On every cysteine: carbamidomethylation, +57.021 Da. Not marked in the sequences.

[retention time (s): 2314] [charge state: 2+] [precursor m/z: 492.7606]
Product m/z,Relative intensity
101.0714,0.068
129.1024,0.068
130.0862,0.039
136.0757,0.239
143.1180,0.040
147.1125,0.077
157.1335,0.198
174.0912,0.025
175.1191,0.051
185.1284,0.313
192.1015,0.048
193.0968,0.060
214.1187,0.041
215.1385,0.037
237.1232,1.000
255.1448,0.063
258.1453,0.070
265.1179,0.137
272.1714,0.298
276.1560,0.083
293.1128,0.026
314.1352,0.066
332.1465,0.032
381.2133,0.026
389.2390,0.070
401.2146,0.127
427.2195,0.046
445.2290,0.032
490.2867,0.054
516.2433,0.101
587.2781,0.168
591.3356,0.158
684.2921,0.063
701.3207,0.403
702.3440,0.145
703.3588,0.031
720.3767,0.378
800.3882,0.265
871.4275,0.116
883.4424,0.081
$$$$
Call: LAVNADEPR
Assignment confidence: very high
Mods: none | Calculated monoisotopic mass: 983.5036 Da | Error: +3.1 ppm | Bonds covered: 8 of 8 | Organism: Homo sapiens | Residues the ladder does not order: none
Peak annotations:
ion	m/z
y6	701.32
b2	185.13
y2	272.17
y7	800.39
a2	157.13
y5	587.28
y3	401.21
y8	871.43
y4	516.24
y2-NH3	255.14
y6-NH3	684.29
y1	175.12
int. VN	214.12
b4-NH3	381.21

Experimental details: The sample was obtained from Homo sapiens. Experimental condition: material: ejaculated spermatozoa. The protease here was trypsin. Fragmentation: HCD.